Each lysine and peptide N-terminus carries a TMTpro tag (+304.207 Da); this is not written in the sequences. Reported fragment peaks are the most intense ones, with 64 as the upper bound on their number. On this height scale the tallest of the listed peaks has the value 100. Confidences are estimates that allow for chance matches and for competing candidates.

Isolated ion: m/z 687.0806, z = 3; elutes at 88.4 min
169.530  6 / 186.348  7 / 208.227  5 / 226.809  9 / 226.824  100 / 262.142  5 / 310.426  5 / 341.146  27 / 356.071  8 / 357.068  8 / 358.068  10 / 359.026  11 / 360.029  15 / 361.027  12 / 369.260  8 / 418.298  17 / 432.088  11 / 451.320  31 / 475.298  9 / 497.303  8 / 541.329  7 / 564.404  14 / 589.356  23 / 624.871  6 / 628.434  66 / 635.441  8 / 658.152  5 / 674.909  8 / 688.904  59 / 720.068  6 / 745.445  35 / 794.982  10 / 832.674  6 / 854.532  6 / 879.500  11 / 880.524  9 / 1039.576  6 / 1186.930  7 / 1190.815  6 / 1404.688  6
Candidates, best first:
1) LPIPENLVDEAIK 99%
Mods: only the fixed ones
Theoretical neutral mass: 2058.2222 Da
Explained intensity: 28%
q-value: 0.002
Source protein: Type I restriction enzyme endonuclease subunit (hsdR, Q6MH63)
Protein positions: 66-78
Stretches of unproven order: P2-I3, P4-E5, N6-E10
Assignments:
- b3, 628.434
- y1, 451.320
- internal PEN, 341.146
- b1, 418.298
- y2, 564.404
- y3, 635.441
- b5, 854.532

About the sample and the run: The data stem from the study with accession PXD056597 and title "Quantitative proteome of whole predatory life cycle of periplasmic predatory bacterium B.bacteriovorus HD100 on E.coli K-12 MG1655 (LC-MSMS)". The sample was obtained from Bdellovibrio bacteriovorus HD100. Recorded for this sample: strain: HD100 and K-12 MG1655; material: cell pellet; genotype: wild type; medium: Ca/HEPES buffer. Digested with trypsin. Spectra from Orbitrap Fusion Lumos.